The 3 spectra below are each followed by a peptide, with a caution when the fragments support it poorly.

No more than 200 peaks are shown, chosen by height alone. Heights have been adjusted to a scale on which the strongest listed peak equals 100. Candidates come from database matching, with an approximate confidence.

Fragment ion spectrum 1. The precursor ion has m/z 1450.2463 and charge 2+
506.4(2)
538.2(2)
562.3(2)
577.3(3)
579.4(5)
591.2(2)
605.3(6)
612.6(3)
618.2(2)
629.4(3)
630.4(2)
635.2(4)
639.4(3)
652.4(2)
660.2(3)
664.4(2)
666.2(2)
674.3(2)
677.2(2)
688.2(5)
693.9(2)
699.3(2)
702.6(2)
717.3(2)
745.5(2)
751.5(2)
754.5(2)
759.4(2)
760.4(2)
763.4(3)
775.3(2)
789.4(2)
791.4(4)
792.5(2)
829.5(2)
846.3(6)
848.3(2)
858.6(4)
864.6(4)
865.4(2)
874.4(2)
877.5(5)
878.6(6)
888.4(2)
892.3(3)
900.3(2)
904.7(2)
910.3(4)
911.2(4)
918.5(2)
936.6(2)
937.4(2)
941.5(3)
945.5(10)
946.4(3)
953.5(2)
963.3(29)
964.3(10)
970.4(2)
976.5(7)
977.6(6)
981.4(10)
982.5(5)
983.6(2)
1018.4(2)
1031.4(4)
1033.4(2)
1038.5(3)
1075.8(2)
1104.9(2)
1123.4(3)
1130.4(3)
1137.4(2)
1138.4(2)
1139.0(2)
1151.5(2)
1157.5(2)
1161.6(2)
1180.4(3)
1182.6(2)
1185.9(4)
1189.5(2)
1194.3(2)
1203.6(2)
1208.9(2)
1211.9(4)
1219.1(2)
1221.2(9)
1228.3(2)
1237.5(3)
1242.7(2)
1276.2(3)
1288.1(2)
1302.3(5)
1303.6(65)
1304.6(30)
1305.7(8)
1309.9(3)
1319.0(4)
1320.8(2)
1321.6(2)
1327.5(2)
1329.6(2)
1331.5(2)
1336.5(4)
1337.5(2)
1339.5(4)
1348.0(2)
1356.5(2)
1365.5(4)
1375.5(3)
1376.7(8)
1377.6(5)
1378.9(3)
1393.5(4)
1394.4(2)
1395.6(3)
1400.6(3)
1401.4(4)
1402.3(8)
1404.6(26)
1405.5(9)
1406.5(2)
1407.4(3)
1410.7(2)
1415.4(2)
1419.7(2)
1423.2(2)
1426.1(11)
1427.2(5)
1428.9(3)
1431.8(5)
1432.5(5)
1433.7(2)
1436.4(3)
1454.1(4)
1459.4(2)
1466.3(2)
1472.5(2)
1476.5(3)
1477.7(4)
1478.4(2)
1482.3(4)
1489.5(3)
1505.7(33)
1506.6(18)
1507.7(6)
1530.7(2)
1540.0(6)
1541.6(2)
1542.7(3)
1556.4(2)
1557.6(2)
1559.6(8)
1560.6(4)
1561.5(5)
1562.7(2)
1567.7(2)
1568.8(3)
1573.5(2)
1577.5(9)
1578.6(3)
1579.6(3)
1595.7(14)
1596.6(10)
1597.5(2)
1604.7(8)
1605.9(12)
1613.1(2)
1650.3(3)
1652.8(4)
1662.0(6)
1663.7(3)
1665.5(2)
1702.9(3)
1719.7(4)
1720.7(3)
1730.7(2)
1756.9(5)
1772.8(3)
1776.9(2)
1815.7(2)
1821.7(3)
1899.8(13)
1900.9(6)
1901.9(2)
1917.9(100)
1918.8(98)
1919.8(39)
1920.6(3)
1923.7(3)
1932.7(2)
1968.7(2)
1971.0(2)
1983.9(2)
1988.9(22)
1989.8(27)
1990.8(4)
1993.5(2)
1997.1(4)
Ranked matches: {"TGVSMFWTAPTDVTTPMVVNFVATVVK selected as M+1": "90%"}
Modified residues: none | Chemical formula: C133H208N30O38S2 | Calculated mass: 2897.4707 Da
Annotated peaks:
* 1917.9 = y18
* 1918.8 = y18 13C
* 1303.6 = y12
* 1505.7 = y14
* 1304.6 = y12 13C
* 963.3 = b9-H2O
* 1989.8 = y19 13C
* 1404.6 = y13
* 1988.9 = y19
* 1506.6 = y14 13C
* 1595.7 = b15
* 1899.8 = y18-H2O
* 1596.6 = b15 13C
* 964.3 = b9-H2O 13C
* 981.4 = b9
* 1577.5 = b15-H2O
* 1405.5 = y13 13C
* 1604.7 = y15
* 976.5 = y9
* 982.5 = b9 13C
* 1719.7 = y16
* 910.3 = b8
* 1393.5 = b13
* 892.3 = b8-H2O
* 1375.5 = b13-H2O
* 1720.7 = y16 13C
* 1578.6 = b15-H2O 13C
* 763.4 = y7
* 1476.5 = b14-H2O
* 1394.4 = b13 13C

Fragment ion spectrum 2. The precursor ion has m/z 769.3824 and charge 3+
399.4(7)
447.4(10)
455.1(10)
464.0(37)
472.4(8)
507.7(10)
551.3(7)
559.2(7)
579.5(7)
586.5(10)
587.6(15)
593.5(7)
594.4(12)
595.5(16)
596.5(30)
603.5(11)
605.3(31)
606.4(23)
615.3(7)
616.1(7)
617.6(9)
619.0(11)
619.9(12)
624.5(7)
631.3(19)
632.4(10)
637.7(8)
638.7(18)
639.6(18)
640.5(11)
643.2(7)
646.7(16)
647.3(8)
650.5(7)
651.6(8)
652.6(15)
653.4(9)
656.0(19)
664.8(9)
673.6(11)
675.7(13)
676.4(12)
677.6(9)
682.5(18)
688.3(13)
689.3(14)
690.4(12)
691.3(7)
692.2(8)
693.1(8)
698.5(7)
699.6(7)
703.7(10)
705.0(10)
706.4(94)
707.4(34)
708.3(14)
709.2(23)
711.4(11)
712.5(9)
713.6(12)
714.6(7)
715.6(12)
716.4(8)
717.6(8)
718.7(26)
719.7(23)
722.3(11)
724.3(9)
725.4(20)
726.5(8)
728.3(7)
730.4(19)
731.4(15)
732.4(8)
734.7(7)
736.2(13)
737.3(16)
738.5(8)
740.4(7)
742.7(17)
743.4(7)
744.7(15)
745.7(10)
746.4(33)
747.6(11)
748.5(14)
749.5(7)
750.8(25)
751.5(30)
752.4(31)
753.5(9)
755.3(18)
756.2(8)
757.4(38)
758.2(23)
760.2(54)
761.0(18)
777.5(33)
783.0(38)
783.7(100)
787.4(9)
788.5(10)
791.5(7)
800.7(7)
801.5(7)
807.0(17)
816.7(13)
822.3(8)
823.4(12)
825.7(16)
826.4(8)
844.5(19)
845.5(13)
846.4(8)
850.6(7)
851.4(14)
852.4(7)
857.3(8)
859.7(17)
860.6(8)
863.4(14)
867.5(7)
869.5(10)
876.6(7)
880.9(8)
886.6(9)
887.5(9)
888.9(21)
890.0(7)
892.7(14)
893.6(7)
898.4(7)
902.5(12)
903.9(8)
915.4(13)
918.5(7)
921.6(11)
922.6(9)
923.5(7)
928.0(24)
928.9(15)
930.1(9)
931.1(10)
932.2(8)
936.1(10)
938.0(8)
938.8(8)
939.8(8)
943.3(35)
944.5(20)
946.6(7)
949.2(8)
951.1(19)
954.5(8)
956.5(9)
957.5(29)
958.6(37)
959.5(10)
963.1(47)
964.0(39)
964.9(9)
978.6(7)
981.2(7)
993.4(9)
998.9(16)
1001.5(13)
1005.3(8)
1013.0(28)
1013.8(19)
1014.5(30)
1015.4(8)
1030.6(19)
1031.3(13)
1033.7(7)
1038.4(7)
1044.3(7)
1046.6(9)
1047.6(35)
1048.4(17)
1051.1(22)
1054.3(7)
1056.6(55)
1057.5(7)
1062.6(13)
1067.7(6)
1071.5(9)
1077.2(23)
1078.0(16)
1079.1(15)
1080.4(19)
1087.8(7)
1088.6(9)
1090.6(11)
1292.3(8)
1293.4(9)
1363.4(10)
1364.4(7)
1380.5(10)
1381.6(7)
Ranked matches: {"GHPLLIVNVASQC[+47.9847]GYTGTHYK": "85%", "something else": "15%"}
Modified residues: trioxidation on C13 | Chemical formula: C101H156N28O32S | Calculated mass: 2305.1161 Da
Annotated peaks:
* 706.4 = y6
* 1056.6 = y19++
* 943.3 = b9
* 707.4 = y6 13C
* 605.3 = y5
* 1014.5 = b10
* 944.5 = b9 13C
* 730.4 = b7
* 844.5 = b8
* 631.3 = b6
* 851.4 = b16++ or y7-H2O
* 845.5 = b8 13C
* 1363.4 = y12
* 507.7 = b10++
* 1380.5 = b13
* 632.4 = b6 13C
* 1292.3 = y11
* 1015.4 = b10 13C
* 615.3 = b12++
* 1364.4 = y12 13C
* 551.3 = b11++
* 1381.6 = b13 13C

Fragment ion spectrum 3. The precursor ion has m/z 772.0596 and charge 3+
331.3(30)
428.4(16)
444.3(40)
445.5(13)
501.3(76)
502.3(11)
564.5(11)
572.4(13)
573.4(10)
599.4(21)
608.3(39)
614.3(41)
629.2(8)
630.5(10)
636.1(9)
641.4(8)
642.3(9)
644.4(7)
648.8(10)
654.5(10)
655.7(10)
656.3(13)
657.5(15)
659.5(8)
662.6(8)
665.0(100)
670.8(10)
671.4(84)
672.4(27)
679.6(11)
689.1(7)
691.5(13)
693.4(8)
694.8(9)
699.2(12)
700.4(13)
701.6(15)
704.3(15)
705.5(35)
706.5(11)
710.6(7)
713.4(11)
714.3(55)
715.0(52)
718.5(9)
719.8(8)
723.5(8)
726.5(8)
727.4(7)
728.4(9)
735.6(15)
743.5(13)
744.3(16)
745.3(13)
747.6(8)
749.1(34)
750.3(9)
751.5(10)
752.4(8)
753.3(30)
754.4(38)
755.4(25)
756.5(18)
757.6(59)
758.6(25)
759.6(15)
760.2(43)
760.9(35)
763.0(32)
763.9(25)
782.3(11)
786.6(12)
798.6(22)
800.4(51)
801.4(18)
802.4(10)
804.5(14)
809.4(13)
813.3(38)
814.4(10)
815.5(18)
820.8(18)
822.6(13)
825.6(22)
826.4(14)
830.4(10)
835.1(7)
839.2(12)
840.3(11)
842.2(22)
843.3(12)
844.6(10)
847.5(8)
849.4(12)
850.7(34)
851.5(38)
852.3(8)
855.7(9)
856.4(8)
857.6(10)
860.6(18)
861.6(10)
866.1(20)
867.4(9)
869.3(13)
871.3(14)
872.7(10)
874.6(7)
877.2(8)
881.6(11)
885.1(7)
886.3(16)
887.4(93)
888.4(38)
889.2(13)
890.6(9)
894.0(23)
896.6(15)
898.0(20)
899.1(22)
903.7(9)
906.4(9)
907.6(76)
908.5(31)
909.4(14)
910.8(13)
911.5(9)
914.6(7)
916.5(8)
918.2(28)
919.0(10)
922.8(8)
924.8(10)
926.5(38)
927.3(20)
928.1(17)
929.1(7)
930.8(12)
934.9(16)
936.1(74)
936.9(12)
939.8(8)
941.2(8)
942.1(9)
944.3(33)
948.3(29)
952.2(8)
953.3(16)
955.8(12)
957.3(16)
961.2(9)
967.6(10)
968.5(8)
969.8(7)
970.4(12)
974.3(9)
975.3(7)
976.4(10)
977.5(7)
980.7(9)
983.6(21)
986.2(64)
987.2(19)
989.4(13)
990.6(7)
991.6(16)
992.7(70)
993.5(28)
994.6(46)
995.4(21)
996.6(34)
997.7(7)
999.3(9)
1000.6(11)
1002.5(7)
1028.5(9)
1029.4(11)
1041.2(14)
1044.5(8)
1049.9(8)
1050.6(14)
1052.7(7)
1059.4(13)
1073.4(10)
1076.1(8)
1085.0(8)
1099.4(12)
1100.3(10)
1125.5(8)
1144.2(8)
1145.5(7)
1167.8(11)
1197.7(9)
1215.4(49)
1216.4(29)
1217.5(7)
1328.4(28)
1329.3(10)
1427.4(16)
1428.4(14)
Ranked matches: {"YYTPSNTVFAAIVSEGIGLN[-17.0265]SK": "75%", "something else": "25%"}
Annotated peaks:
* 665.0 = b12++
* 887.4 = y9
* 671.4 = y7
* 907.6 = b17++
* 501.3 = y5
* 936.1 = b18++
* 992.7 = b19++
* 714.3 = b13++
* 800.4 = y8
* 1215.4 = b11
* 994.6 = y20++
* 614.3 = y6
* 444.3 = y4
* 608.3 = b11++
* 888.4 = y9 13C
* 926.5 = b8
* 705.5 = b13-H2O++
* 749.1 = b14-H2O++
* 944.3 = y19++
* 331.3 = y3
* 1216.4 = b11 13C
* 672.4 = y7 13C
* 927.3 = b8 13C
* 801.4 = y8 13C
* 1041.2 = b20++
* 822.6 = b15++
* 445.5 = y4 13C
* 502.3 = y5 13C
* 1073.4 = b9
* 726.5 = b6

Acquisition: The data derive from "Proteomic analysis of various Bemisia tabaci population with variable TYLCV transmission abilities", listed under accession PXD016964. The sample analysed here came from Bemisia tabaci. Sample conditions: material: whole adult insects; medium: cotton seedlings. Cleavage enzyme: trypsin. The spectra were recorded on LTQ Orbitrap Velos. MS2 resolution: low (0.5 m/z tolerance).